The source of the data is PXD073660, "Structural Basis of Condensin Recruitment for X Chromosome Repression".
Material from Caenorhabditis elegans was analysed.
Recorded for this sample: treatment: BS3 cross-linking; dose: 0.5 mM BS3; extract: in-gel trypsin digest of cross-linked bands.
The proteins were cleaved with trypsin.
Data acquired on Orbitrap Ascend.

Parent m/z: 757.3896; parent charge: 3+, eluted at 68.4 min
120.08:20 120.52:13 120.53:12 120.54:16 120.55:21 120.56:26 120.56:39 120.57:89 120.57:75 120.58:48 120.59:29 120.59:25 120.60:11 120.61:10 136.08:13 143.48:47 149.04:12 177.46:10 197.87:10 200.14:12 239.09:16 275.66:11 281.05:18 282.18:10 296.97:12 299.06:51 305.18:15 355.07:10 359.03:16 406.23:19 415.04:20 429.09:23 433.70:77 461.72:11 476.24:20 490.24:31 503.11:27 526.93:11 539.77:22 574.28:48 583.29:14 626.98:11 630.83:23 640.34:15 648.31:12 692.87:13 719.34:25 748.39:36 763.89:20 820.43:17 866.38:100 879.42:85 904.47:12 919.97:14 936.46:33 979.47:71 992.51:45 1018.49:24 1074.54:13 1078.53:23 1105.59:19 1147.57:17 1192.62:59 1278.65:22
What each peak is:
305.18 y3 +SAK
406.23 y4 +T
748.39 y7 +NEV
879.42 y8 +M
992.51 y9 +L
1105.59 y10 +L
1192.62 y11 +S
648.31 b5
719.34 b6 +A
866.38 b7 +M(+15.99)
433.70 b7^2
979.47 b8 +I
490.24 b8^2
1078.53 b9 +V
539.77 b9^2
583.29 b10^2 +S
1278.65 b11 +L
200.14 y2-18
1147.57 b10-18
574.28 b10-18^2
630.83 b11-18^2
1018.49 b18-17^2
136.08 immonium Y
Sequence: GVRD(+57.02)YAM(+15.99)IVSLLMNEVTSAK (prob. 50%); alternatively (+57.02)-GVRDYAM(+15.99)IVSLLMNEVTSAK (prob. 20%); alternatively anything else (prob. 30%)